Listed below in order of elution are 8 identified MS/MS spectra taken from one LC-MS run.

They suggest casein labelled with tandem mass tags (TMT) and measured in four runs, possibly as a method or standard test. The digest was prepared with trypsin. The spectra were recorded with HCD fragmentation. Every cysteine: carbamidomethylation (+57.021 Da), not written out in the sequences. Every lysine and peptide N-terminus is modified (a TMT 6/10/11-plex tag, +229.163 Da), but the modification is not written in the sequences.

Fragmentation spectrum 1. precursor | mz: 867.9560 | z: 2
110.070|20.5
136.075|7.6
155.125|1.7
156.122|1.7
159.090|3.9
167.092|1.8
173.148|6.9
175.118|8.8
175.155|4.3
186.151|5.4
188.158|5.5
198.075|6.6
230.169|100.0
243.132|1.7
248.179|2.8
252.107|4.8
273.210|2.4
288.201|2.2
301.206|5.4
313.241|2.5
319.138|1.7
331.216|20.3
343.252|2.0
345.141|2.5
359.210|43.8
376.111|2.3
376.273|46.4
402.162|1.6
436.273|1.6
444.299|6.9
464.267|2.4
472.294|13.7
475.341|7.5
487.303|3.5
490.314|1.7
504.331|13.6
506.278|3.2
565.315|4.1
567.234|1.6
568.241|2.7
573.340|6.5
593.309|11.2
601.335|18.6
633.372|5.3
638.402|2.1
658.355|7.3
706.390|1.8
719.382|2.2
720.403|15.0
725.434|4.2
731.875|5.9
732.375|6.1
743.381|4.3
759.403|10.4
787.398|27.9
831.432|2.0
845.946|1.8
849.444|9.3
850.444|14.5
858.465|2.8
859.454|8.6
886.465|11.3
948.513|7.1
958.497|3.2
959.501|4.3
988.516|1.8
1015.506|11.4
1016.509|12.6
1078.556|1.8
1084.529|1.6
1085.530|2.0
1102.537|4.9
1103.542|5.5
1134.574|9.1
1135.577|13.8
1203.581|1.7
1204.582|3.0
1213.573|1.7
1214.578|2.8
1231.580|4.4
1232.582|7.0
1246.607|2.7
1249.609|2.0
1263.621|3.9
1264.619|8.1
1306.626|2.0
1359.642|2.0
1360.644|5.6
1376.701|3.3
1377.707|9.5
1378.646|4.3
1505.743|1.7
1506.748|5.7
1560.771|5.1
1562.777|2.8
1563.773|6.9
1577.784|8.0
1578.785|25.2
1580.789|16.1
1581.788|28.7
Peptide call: ELEGEVESEQK - very high
Cleavages seen: 10 of 10
Order not fixed by the main ion series: none
Peak identities:
intact tag	230.169
a1	331.216
int(SEQ)	345.141
b1	359.210
y1	376.273
a2	444.299
b2	472.294
y2-NH3	487.303
y2	504.331
a3	573.340
b3	601.335
y3	633.372
b4	658.355
y4	720.403
a5	759.403
b5	787.398
y5-H2O	831.432
y5	849.444
a6	858.465
b6	886.465
y6	948.513
b7	1015.506
b7 13C	1016.509
b8-H2O	1084.529
b8-H2O 13C	1085.530
b8	1102.537
b8 13C	1103.542
y8	1134.574
a9	1203.581
b9-H2O	1213.573
b9	1231.580
y9	1263.621
b10	1359.642
y10	1376.701

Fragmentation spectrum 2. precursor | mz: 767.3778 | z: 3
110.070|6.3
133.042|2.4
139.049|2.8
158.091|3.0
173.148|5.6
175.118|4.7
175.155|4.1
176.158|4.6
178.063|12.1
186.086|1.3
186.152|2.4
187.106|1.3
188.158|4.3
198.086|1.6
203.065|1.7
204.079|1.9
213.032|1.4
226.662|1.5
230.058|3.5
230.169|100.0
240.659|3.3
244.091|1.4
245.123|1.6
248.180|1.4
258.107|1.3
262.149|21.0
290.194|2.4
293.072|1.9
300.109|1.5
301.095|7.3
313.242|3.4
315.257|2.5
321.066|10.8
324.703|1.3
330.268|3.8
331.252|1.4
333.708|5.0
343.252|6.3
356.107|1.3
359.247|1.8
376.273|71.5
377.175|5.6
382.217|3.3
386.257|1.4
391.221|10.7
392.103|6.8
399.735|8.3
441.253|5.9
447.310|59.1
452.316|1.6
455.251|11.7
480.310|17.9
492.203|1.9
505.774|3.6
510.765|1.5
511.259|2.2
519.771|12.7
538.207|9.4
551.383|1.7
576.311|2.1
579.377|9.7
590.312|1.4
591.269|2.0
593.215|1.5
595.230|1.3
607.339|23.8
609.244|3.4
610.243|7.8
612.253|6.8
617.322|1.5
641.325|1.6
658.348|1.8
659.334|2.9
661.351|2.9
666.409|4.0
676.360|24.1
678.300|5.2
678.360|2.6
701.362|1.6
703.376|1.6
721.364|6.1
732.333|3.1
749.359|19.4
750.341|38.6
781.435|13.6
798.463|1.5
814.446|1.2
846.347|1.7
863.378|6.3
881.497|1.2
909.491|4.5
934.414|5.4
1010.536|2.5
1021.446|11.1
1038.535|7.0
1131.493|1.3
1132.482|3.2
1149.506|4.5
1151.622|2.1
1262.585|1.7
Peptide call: IHVSDQELQSANASVDDSR - very high
Cleavages seen: 17 of 18
Order not fixed by the main ion series: N12-A13
Peak identities:
Imm-H	110.070
y1-NH3	158.091
y1	175.118
intact tag	230.169
b2 2+	240.659
y2-NH3	245.123
y2	262.149
b3 2+	290.194
a1	315.257
b4-H2O 2+	324.703
b4 2+	333.708
b1	343.252
y3	377.175
b5-H2O 2+	382.217
b5 2+	391.221
a2	452.316
b6 2+	455.251
b2	480.310
y4	492.203
b7-H2O 2+	510.765
b7-NH3 2+	511.259
b7 2+	519.771
a3	551.383
b8 2+	576.311
b3	579.377
y5	591.269
b4	666.409
y6	678.300
b5	781.435
y8-NH3	846.347
y8	863.378
a6	881.497
b6	909.491
y9	934.414
a7	1010.536
y10	1021.446
b7	1038.535
y11-H2O	1131.493
y11-NH3	1132.482
y11	1149.506
b8	1151.622
y12	1262.585

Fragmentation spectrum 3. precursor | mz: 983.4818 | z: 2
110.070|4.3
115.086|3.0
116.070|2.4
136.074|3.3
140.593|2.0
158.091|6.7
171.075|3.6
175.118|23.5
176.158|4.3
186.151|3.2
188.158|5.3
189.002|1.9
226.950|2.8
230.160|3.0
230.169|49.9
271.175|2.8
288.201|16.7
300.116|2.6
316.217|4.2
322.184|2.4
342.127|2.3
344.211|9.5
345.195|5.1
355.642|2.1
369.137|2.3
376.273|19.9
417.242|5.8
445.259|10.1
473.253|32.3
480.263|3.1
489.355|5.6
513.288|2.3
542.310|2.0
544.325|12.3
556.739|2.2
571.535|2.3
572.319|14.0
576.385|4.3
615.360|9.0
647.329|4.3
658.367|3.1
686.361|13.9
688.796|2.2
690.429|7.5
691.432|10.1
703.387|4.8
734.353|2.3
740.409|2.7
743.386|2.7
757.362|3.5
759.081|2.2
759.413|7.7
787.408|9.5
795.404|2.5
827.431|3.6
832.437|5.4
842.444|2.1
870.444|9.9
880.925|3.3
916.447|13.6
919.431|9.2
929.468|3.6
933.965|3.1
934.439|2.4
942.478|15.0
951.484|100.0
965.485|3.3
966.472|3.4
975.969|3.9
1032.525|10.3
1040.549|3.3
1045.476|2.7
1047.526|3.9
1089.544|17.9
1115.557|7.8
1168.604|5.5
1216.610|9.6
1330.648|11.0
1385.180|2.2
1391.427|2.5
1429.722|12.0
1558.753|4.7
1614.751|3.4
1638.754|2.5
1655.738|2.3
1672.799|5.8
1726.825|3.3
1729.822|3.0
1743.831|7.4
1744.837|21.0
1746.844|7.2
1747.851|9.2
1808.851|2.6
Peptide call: NEVNTM(ox)LGQSTEELR - very high
Cleavages seen: 11 of 14
Order not fixed by the main ion series: G8-S10, T11-E12
Peak identities:
y1-NH3	158.091
y1	175.118
intact tag	230.169
y2-NH3	271.175
y2	288.201
a1	316.217
b1	344.211
y3	417.242
a2	445.259
b2	473.253
a3	544.325
b3	572.319
y5	647.329
a4	658.367
b4	686.361
a5	759.413
b5	787.408
b6-CH4SO	870.444
y8	919.431
b6	934.439
precursor-CH4SO 2+	951.484
y9	1032.525
b8-CH4SO	1040.549
b7	1047.526
y10-CH4SO	1115.557
b9-CH4SO	1168.604
y11-CH4SO	1216.610
y12-CH4SO	1330.648
y13-CH4SO	1429.722
y14-CH4SO	1558.753

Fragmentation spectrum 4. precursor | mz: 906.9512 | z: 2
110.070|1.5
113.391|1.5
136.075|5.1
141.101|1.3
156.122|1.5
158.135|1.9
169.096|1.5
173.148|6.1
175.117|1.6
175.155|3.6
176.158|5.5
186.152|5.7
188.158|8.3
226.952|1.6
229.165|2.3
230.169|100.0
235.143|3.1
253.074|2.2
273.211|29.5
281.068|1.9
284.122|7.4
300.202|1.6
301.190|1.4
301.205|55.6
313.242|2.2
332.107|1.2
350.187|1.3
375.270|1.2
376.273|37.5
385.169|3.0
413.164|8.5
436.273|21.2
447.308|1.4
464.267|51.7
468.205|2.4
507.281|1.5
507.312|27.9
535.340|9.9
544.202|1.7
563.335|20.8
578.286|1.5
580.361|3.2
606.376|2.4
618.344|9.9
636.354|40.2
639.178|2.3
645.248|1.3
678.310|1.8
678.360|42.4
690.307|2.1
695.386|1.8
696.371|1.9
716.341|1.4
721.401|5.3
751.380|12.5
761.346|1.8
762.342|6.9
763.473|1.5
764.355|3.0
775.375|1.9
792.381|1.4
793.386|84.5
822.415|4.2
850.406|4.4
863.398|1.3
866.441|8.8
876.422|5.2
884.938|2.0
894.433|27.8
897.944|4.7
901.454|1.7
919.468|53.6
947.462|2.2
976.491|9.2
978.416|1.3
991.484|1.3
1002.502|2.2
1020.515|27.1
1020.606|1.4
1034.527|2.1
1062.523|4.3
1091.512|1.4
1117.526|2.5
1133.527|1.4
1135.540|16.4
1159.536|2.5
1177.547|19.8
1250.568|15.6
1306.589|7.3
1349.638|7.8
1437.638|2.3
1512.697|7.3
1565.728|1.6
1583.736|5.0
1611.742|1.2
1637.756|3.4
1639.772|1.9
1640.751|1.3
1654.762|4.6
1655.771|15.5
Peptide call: AYVDDTPADEMK - very high
Cleavages seen: 11 of 11
Order not fixed by the main ion series: none
Peak identities:
Imm-Y	136.075
int(PA-CO)	141.101
int(PA)	169.096
intact tag	230.169
a1	273.211
int(PAD)	284.122
b1	301.205
int(DDT)	332.107
y1	376.273
int(DTPA)	385.169
int(PADE)	413.164
a2	436.273
b2	464.267
y2	507.312
a3	535.340
int(PADEM)	544.202
b3	563.335
y3-H2O	618.344
y3	636.354
b4	678.360
y4	751.380
b5-H2O	775.375
b5	793.386
y5	822.415
a6	866.441
b6-H2O	876.422
b6	894.433
precursor-H2O 2+	897.944
y6-H2O	901.454
y6	919.468
b7	991.484
y7-H2O	1002.502
y7	1020.515
a8	1034.527
b8	1062.523
y8-H2O	1117.526
y8	1135.540
b9-H2O	1159.536
b9	1177.547
y9	1250.568
b10	1306.589
y10	1349.638
b11	1437.638
y11	1512.697

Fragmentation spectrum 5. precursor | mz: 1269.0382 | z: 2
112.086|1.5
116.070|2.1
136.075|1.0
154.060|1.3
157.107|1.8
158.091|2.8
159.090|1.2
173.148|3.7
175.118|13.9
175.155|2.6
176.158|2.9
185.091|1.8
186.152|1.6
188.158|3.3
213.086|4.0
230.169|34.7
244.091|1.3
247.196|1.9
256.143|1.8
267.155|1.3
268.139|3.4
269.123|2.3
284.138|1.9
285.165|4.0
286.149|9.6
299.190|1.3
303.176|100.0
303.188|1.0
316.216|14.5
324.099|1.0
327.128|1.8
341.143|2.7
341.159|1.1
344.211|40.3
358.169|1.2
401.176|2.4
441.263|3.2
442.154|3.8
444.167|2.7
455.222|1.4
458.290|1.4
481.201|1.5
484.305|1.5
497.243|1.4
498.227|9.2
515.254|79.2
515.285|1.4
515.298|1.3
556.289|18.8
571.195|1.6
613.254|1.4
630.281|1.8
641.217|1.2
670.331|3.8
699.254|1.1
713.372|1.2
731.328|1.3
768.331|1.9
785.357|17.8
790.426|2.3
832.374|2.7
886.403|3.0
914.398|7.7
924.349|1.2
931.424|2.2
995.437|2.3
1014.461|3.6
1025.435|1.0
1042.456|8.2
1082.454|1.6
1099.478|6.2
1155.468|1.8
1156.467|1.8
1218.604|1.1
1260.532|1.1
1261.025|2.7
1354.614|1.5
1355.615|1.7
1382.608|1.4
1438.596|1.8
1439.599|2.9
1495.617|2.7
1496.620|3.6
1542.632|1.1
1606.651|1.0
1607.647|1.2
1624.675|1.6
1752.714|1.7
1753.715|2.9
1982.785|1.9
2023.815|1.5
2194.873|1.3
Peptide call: NPDNDEQGPWCYTTDPDQR - very high
Cleavages seen: 16 of 18
Order not fixed by the main ion series: P9-W10, P16-D17
Peak identities:
Imm-R-NH3	112.086
Imm-Y	136.075
y1-H2O	157.107
y1-NH3	158.091
Imm-W	159.090
y1	175.118
int(PD-CO)	185.091
int(PD)	213.086
intact tag	230.169
int(DQ)	244.091
int(PW-CO)	256.143
int(PW)	284.138
y2-H2O	285.165
y2-NH3	286.149
y2	303.176
a1	316.216
int(CY)	324.099
int(PDN)	327.128
int(PDQ)	341.143
int(GPW)	341.159
b1	344.211
y3-NH3	401.176
b2	441.263
int(PDND)	442.154
int(PWC)	444.167
y4-H2O	497.243
y4-NH3	498.227
y4	515.254
b3	556.289
int(PDNDE)	571.195
y5-NH3	613.254
y5	630.281
b4	670.331
int(PDNDEQ)	699.254
y6	731.328
b5-NH3	768.331
b5	785.357
y7	832.374
a6	886.403
b6	914.398
y8	995.437
a7	1014.461
b7-NH3	1025.435
b7	1042.456
b8-NH3	1082.454
b8	1099.478
y9	1155.468
y9 13C	1156.467
precursor-NH3 2+	1260.532
precursor-NH3 2+ 13C	1261.025
a10	1354.614
a10 13C	1355.615
b10	1382.608
y11	1438.596
y11 13C	1439.599
y12	1495.617
y12 13C	1496.620
b11	1542.632
y13-NH3	1606.651
y13-NH3 13C	1607.647
y14	1752.714
y14 13C	1753.715

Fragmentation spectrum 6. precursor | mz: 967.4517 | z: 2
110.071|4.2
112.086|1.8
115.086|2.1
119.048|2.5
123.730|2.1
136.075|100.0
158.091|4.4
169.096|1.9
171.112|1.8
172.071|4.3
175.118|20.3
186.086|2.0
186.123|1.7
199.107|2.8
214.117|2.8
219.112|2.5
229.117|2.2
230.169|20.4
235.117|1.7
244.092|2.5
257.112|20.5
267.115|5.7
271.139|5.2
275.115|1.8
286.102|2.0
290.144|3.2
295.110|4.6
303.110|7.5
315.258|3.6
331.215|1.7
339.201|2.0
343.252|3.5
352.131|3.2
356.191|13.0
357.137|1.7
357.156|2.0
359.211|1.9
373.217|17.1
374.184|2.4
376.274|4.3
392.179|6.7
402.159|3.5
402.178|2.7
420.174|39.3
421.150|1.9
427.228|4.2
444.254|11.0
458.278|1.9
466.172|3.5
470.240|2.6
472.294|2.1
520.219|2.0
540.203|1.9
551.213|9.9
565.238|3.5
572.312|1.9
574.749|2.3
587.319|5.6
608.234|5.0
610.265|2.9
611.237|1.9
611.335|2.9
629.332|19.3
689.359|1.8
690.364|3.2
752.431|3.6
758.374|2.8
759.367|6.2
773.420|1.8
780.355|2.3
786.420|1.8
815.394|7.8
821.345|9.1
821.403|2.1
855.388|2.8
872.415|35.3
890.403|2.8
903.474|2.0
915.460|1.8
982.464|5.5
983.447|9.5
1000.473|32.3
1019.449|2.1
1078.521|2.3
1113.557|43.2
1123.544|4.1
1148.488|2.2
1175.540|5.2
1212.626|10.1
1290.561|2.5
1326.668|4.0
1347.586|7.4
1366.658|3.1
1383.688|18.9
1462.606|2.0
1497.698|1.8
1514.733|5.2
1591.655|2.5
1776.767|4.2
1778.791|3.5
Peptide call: LEDGDMEEAAAAAAAGGR - very high
Cleavages seen: 9 of 17
Order not fixed by the main ion series: G4-D5, A11-G17
Peak identities:
Imm-R-NH3	112.086
y1-NH3	158.091
y1	175.118
intact tag	230.169
a1	315.258
b1	343.252
b2	472.294
b3	587.319
b5	759.367
y10	786.420
b6	890.403
y11	915.460
b7	1019.449
b8	1148.488
y13	1175.540
b10	1290.561
y15	1347.586
y16	1462.606
y17	1591.655

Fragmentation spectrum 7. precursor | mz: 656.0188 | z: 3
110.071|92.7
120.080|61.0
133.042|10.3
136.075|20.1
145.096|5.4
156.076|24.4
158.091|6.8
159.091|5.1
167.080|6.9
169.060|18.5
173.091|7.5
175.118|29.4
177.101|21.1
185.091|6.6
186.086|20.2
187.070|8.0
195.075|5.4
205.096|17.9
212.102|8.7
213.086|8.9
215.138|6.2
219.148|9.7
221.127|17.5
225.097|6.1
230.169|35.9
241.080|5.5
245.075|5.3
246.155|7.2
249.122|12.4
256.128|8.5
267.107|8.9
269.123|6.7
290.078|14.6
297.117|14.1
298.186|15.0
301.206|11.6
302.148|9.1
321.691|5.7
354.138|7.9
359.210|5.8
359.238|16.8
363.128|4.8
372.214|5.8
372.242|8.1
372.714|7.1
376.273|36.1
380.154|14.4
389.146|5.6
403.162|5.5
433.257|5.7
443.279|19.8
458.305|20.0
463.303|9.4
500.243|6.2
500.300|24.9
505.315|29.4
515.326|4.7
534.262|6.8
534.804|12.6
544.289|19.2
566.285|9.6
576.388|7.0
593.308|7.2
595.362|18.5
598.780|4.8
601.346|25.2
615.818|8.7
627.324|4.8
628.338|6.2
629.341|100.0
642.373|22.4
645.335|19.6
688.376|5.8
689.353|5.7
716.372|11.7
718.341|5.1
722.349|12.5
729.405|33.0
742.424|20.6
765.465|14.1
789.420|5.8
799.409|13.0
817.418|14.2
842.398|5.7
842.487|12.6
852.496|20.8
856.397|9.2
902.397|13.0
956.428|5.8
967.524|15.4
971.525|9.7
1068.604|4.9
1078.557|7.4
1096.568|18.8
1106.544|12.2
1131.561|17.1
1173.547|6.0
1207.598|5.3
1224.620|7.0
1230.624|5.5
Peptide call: AAAGELQEDSGLHVLAR - very high
Cleavages seen: 15 of 16
Order not fixed by the main ion series: G11-L12
Peak identities:
Imm-H	110.071
y1-NH3	158.091
y1	175.118
intact tag	230.169
y2	246.155
y5 2+	298.186
b1	301.206
y3	359.238
b2	372.242
b3	443.279
y4	458.305
int(LHVL)	463.303
b4	500.300
y5	595.362
a5	601.346
b5	629.341
b6	742.424
y7	765.465
y8	852.496
y9	967.524
y10-H2O	1078.557
y10	1096.568
y11-NH3	1207.598
y11	1224.620

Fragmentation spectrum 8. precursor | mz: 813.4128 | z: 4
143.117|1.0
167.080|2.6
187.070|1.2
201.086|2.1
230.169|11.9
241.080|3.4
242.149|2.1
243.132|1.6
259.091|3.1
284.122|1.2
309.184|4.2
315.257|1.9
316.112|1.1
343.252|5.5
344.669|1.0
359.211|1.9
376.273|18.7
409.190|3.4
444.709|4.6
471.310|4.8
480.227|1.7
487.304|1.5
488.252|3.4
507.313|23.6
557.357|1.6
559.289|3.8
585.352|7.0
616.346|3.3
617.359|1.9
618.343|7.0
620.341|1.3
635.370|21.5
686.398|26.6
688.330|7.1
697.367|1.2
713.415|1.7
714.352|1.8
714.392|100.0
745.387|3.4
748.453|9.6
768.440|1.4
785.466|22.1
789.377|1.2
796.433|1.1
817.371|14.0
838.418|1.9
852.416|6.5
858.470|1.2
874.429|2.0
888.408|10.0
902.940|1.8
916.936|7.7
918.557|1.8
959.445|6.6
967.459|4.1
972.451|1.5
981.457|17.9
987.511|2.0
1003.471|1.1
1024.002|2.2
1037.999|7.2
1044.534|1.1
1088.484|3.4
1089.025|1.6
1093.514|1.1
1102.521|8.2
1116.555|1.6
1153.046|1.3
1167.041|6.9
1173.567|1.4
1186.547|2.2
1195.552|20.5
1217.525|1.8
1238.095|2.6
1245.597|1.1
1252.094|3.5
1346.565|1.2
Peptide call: EEAEEAAEEEKEELEEGLLQMK - very high
Cleavages seen: 21 of 21
Order not fixed by the main ion series: none
Peak identities:
int(EG)	187.070
int(EA)	201.086
intact tag	230.169
int(EE-H2O)	241.080
int(LQ)	242.149
int(EL)	243.132
int(EE)	259.091
int(EEG)	316.112
b1	359.211
y1	376.273
int(EK)	487.304
b2	488.252
y2	507.313
b3	559.289
int(EEK)	616.346
y3-H2O	617.359
y3-NH3	618.343
y3	635.370
b4	688.330
int(EEEK)	745.387
y4	748.453
a5	789.377
b5	817.371
b11 2+	852.416
b6	888.408
b12 2+	916.936
y6	918.557
b7	959.445
b13-H2O 2+	972.451
b13 2+	981.457
b14 2+	1037.999
b8	1088.484
b15-H2O 2+	1093.514
b15 2+	1102.521
b16 2+	1167.041
b17-H2O 2+	1186.547
b17 2+	1195.552
b9	1217.525
b18 2+	1252.094
b10	1346.565